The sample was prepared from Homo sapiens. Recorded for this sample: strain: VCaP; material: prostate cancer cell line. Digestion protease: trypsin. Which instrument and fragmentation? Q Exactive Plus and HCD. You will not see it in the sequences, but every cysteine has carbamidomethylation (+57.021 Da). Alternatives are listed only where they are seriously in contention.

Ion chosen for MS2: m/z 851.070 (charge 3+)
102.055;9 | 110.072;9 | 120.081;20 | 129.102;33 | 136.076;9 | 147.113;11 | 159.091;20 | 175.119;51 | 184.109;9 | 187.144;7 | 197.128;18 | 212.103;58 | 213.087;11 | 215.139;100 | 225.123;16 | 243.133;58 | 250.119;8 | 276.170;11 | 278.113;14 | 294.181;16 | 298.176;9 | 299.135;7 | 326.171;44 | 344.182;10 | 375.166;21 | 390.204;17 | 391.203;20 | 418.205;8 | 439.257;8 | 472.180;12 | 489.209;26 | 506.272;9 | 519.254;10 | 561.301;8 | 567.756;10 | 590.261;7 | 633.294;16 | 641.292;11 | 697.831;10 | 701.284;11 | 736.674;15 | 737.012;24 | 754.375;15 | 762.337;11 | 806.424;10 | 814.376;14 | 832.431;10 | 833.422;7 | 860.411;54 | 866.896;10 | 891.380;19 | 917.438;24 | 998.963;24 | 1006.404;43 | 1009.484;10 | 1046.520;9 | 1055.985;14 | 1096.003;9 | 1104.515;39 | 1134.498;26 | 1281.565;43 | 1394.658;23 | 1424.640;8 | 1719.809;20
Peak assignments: y1 at 175.12 | y4 at 418.21 | y5 at 519.25 | y6 at 633.29 | y7 at 762.34 | y8 at 891.38 | y9 at 1006.40 | y10 at 1134.50 | y10^2 at 567.76 | y11 at 1281.57 | y11^2 at 641.29 | y12 at 1394.66 | y12^2 at 697.83 | y13^2 at 754.38 | y15 at 1719.81 | y15^2 at 860.41 | y16^2 at 917.44 | y17^2 at 998.96 | y18^2 at 1055.99 | y19^2 at 1104.52 | y19^3 at 736.67 | b2 at 243.13 | b3 at 344.18 | b19^2 at 1096.00 | b2-H2O at 225.12 | b3-H2O at 326.17 | b7-H2O at 814.38 | a1 at 102.06 | a2 at 215.14 | PN-CO internal at 184.11 | PN internal at 212.10 | PD internal at 213.09 | NY-CO internal at 250.12 | FK internal at 276.17 | NY internal at 278.11 | PNY internal at 375.17 | PDII internal at 439.26 | PNYN internal at 489.21 | PNYNPD internal at 701.28 | Imm-F at 120.08 | Imm-Y at 136.08 | y19^3+i at 737.01
Best match: ELTPNYNPDIIFKDEENTGADR (99%)
Modifications: none | Formula: C110H167N29O41 | Intensity explained: 78% | Cleavages seen: 18 of 21 | Order taken from the database: E1-L2, P8-D9, A20-D21